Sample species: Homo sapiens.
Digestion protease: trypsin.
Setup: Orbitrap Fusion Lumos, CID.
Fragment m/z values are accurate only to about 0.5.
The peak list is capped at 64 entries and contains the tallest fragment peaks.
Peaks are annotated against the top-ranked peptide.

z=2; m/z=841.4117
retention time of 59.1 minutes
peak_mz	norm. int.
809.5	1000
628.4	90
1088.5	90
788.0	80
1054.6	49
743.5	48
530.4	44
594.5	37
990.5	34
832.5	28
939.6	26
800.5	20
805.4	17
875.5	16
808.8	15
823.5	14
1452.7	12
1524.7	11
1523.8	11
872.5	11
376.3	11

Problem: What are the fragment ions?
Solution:
y1 376.3
y3 594.5
y6 939.6
y7 1054.6
b3 628.4
b4 743.5
b5 872.5
b7 1088.5
precursor-H2O++ 832.5

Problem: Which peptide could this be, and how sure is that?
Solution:
1. (+229.16)-PWDDETDM(+15.99)AK(+229.16) (0.99)

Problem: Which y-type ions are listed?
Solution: y1, y3, y6 and y7.

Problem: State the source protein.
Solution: Elongation factor 1-beta (EEF1B2, P24534), residues 148 to 157.